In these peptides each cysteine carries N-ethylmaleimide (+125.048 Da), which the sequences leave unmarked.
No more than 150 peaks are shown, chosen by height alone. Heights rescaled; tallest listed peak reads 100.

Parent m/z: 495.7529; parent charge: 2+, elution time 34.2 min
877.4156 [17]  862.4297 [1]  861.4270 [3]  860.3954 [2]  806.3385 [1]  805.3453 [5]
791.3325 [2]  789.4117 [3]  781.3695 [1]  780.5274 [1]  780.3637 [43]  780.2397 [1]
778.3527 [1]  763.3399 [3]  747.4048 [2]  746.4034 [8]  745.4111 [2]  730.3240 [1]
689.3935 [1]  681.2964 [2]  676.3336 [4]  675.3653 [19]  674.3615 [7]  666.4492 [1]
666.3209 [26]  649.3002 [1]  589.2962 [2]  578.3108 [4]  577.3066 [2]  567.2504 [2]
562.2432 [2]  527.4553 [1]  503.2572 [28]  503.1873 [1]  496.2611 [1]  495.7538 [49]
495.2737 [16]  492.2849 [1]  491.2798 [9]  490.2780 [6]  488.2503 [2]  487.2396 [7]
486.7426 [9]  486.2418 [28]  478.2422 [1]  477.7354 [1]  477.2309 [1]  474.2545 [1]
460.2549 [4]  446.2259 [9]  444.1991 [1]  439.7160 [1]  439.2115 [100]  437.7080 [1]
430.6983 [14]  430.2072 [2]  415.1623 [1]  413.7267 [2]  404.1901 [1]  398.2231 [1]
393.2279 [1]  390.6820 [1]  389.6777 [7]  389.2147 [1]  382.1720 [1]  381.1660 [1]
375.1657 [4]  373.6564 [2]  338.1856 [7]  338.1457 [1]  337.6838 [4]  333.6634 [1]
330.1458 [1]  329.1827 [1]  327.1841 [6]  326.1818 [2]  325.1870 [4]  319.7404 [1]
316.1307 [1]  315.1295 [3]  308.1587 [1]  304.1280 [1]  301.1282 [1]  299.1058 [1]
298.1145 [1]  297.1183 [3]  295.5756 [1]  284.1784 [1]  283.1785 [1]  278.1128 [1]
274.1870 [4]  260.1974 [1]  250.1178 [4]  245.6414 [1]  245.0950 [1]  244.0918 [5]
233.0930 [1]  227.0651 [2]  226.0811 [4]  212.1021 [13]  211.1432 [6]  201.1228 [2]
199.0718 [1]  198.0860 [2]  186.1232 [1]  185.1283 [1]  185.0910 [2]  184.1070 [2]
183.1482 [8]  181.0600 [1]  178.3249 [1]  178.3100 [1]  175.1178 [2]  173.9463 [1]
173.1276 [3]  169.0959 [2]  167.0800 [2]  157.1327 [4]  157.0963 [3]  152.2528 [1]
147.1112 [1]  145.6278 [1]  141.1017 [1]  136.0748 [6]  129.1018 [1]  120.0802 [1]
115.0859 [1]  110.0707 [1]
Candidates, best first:
1. LPNYGGDRV, 99%
Modifications: none
Theoretical neutral mass: 989.4930 Da
Share of listed intensity explained: 56%
Neutral mass: 989.491 Da
Fragment assignments:
imm. Y 136.0748
a2 183.1482
internal PN-CO 184.1070
b2 211.1432
internal PN 212.1021
internal NY-CO 250.1178
y2 274.1870
internal NY 278.1128
b3-NH3 308.1587
b3 325.1870
y6++ 333.6634
internal PNY 375.1657
y7-NH3++ 382.1720
y3 389.2147
y8-H2O++ 430.2072
y8-NH3++ 430.6983
y8++ 439.2115
y8++ isotope 439.7160
a4 460.2549
b4 488.2503
p++ 495.7538
y5 503.2572
y6-NH3 649.3002
y6 666.3209
y7-NH3 763.3399
y7 780.3637
y7 isotope 781.3695
y8-NH3 860.3954
y8 877.4156

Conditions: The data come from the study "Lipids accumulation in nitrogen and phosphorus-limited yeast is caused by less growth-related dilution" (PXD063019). The study covers Yarrowia lipolytica and Rhodotorula toruloides. The study tests whether lipid accumulation in nitrogen- or phosphorus-limited oleaginous yeasts comes from higher lipid biosynthetic flux or from less dilution by growth, using 13C-glucose tracing and quantitative proteomics in Rhodotorula toruloides and Yarrowia lipolytica. These runs are label-free, absolute-quantification proteomics of R. toruloides lysate spiked with the UPS2 standard and fractionated by reverse-phase HPLC. The peptides result from digestion with trypsin. Fragmented by HCD.